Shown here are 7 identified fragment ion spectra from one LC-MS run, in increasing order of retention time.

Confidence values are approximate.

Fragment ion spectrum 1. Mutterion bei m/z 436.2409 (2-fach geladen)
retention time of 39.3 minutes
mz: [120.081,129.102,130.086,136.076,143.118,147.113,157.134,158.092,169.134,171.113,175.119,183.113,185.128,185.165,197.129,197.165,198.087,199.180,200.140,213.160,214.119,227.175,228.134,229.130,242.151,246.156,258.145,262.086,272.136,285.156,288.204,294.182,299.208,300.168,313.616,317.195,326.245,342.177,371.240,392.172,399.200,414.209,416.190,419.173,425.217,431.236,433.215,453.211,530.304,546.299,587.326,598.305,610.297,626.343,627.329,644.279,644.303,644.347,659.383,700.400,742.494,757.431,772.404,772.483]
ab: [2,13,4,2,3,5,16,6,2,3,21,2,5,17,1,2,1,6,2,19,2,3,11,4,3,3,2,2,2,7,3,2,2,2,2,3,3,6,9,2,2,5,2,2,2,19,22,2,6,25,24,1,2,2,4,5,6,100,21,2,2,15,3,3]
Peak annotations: 175.119 is y1, 246.156 is y2, 317.195 is y3, 431.236 is y4, 530.304 is y5, 587.326 is y6, 644.347 is y7, 757.431 is y8, 228.134 is b2, 285.156 is b3, 342.177 is b4, 158.092 is y1-NH3, 229.130 is y2-NH3, 300.168 is y3-NH3, 414.209 is y4-NH3, 200.140 is a2, 143.118 is internal LG-CO, 171.113 is internal LG, 214.119 is internal VN
Suggested sequence: [Carbamyl]-ALGGVNAAR (prob. 0.99)

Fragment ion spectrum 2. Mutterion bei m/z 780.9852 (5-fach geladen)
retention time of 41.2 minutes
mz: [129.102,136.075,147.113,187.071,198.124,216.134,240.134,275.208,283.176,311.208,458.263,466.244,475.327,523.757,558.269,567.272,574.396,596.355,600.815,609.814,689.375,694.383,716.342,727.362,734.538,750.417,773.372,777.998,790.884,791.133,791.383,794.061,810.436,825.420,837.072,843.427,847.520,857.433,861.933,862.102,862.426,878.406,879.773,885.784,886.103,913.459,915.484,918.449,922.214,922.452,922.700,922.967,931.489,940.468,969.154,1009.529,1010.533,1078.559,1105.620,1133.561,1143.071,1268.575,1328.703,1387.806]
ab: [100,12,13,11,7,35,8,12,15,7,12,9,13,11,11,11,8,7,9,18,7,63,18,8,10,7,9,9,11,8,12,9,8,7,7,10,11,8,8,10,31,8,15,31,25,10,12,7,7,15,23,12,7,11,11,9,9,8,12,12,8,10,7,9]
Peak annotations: 147.113 is y1, 275.208 is y2, 475.327 is y4, 574.396 is y5, 847.520 is y7, 283.176 is y7^3, 694.383 is y12^2, 915.484 is y16^2, 1009.529 is y18^2, 862.102 is y24^3, 885.784 is y25^3, 216.134 is b2, 458.263 is b4, 931.489 is b8, 466.244 is b8^2, 523.757 is b9^2, 567.272 is b10^2, 129.102 is y1-H2O, 1133.561 is y20-H2O^2, 198.124 is b2-H2O, 311.208 is b3-H2O, 913.459 is b8-H2O, 558.269 is b10-H2O^2
Suggested sequence: SKLEEKSEDSIAGSGVEHSTPDTEPGKEESWVSIKK (prob. 0.90)

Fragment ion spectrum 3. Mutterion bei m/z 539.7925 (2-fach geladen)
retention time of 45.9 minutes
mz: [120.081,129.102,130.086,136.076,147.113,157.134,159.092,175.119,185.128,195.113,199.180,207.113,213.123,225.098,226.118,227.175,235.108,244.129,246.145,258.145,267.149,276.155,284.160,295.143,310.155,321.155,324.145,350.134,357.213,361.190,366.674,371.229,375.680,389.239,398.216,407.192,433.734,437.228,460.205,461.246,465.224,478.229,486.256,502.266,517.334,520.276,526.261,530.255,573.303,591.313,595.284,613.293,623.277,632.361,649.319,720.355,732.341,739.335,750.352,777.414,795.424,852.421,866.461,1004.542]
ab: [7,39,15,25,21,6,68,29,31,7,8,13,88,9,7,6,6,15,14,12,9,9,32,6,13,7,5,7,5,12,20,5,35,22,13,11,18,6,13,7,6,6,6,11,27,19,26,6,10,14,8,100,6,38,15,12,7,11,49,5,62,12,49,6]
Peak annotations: 147.113 is y1, 276.155 is y2, 389.239 is y3, 517.334 is y4, 632.361 is y5, 795.424 is y6, 398.216 is y6^2, 866.461 is y7, 433.734 is y7^2, 213.123 is b2, 284.160 is b3, 129.102 is y1-H2O, 130.086 is y1-NH3, 258.145 is y2-H2O, 371.229 is y3-H2O, 777.414 is y6-H2O, 195.113 is b2-H2O, 185.128 is a2, 207.113 is internal AY-CO, 235.108 is internal AY, 244.129 is internal DK, 350.134 is internal AYD, 357.213 is internal DKL, 407.192 is internal YDK, 478.229 is internal AYDK, 486.256 is internal DKLE, 520.276 is internal YDKL, 136.076 is immonium Y
Suggested sequence: [Acetyl]-VAAYDKLEK (prob. 0.99)

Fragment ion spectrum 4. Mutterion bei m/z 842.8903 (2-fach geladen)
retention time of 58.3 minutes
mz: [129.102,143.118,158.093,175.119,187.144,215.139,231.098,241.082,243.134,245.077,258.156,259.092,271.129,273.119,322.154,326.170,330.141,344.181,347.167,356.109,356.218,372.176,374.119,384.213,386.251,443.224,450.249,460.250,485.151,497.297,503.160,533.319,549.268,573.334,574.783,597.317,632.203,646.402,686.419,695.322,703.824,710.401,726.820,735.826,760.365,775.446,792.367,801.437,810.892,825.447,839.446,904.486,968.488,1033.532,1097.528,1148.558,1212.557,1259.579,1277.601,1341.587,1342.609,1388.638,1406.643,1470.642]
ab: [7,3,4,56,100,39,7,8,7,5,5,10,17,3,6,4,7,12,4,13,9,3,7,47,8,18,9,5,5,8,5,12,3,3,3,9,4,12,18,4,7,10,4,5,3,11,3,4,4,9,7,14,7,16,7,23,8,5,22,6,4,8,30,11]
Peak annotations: 175.119 is y1, 322.154 is y2, 450.249 is y3, 597.317 is y4, 710.401 is y5, 839.446 is y6, 968.488 is y7, 1097.528 is y8, 549.268 is y8^2, 1212.557 is y9, 1341.587 is y10, 1470.642 is y11, 735.826 is y11^2, 792.367 is y12^2, 215.139 is b2, 344.181 is b3, 158.093 is y1-NH3, 258.156 is y2-CH4SO, 386.251 is y3-CH4SO, 533.319 is y4-CH4SO, 646.402 is y5-CH4SO, 775.446 is y6-CH4SO, 904.486 is y7-CH4SO, 1033.532 is y8-CH4SO, 1148.558 is y9-CH4SO, 1277.601 is y10-CH4SO, 1406.643 is y11-CH4SO, 703.824 is y11-CH4SO^2, 726.820 is y11-H2O^2, 760.365 is y12-CH4SO^2, 326.170 is b3-H2O, 187.144 is a2, 810.892 is precursor-CH4SO^2, 231.098 is internal EE-CO, 241.082 is internal EE-H2O, 243.134 is internal LE, 245.077 is internal ED, 259.092 is internal EE, 356.109 is internal EED-H2O, 372.176 is internal LEE, 374.119 is internal EED, 503.160 is internal EEDE
Suggested sequence: TLEEDEEELFKM[Oxidation]R (prob. 0.99)

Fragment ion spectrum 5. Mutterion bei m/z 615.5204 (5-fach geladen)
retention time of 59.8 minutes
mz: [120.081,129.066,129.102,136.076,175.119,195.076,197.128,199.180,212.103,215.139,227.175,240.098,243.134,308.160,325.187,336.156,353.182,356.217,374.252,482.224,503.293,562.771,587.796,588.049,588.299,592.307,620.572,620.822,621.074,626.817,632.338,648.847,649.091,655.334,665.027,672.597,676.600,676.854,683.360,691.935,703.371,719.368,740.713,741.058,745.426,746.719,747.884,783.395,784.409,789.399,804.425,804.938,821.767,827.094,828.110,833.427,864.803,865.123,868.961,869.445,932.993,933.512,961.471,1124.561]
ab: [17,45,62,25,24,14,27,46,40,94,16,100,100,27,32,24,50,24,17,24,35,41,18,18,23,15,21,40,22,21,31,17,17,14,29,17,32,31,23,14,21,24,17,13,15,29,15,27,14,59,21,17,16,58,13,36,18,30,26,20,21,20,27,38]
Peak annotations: 175.119 is y1, 374.252 is y3, 503.293 is y4, 632.338 is y5, 719.368 is y6, 961.471 is y8, 562.771 is y9^2, 626.817 is y10^2, 683.360 is y11^2, 747.884 is y12^2, 804.425 is y13^2, 932.993 is y15^2, 665.027 is y16^3, 703.371 is y17^3, 789.399 is y19^3, 827.094 is y20^3, 240.098 is b2, 353.182 is b3, 482.224 is b4, 308.160 is y5-NH3^2, 336.156 is b3-NH3, 212.103 is a2, 325.187 is a3, 199.180 is internal LL-CO, 215.139 is internal LE-CO, 227.175 is internal LL, 243.134 is internal LE, 356.217 is internal LEL, 136.076 is immonium Y
Suggested sequence: [Gln->pyro-Glu]-QQLELLEEDKKELELKYQNSEEKAR (prob. 0.99)

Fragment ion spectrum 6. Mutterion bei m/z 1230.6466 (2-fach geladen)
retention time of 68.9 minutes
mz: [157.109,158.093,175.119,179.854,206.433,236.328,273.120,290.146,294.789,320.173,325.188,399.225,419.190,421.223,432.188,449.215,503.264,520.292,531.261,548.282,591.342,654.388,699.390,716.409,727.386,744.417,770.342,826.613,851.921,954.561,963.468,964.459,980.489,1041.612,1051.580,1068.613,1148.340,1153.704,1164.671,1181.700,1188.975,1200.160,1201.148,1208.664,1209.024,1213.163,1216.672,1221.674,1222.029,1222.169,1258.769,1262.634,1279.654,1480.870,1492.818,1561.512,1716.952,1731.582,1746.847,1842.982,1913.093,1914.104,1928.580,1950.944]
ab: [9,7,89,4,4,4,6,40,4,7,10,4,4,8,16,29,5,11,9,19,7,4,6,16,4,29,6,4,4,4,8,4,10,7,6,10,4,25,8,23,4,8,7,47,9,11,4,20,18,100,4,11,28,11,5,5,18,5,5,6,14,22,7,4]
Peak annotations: 175.119 is y1, 290.146 is y2, 419.190 is y3, 770.342 is y6, 320.173 is b2, 449.215 is b3, 548.282 is b4, 744.417 is b6, 591.342 is b10^2, 157.109 is y1-H2O, 158.093 is y1-NH3, 273.120 is y2-NH3, 432.188 is b3-NH3, 531.261 is b4-NH3, 727.386 is b6-NH3, 421.223 is a3, 520.292 is a4, 716.409 is a6, 325.188 is internal PLN, 399.225 is internal TPIS
Suggested sequence: RYEVPVPLNIPTTPISTYEDR (prob. 0.90)

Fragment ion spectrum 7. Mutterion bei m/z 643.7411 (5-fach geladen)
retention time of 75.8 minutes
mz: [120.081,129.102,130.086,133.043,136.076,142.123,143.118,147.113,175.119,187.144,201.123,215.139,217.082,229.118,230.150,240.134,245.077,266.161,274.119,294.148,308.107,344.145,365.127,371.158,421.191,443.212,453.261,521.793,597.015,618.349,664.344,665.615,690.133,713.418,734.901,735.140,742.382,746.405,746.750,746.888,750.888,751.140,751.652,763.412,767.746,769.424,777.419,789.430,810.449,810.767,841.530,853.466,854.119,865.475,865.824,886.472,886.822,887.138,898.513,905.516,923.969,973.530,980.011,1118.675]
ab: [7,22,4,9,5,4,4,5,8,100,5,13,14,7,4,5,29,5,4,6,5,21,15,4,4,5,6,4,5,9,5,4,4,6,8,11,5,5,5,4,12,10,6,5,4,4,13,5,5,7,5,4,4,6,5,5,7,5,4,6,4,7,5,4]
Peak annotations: 147.113 is y1, 294.148 is y2, 664.344 is y5, 777.419 is y6, 905.516 is y7, 453.261 is y7^2, 521.793 is y8^2, 618.349 is y15^3, 767.746 is y19^3, 886.472 is y22^3, 215.139 is b2, 129.102 is y1-H2O, 130.086 is y1-NH3, 230.150 is y2-CH4SO, 713.418 is y6-CH4SO, 187.144 is a2, 344.145 is internal DEV, 443.212 is internal DEVV, 120.081 is immonium F
Suggested sequence: TIDEVVEKGFEDDRIEALLHKIEIQM[Oxidation]K (prob. 0.90)

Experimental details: The biological source of the sample is Homo sapiens. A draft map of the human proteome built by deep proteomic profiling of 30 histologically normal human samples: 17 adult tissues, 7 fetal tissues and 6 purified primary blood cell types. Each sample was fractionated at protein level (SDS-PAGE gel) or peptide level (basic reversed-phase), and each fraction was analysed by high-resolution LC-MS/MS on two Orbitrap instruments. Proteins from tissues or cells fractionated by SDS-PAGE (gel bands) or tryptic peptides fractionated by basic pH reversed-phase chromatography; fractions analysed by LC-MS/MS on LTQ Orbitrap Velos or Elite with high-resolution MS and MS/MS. Enzyme: trypsin. The data were collected using HCD fragmentation.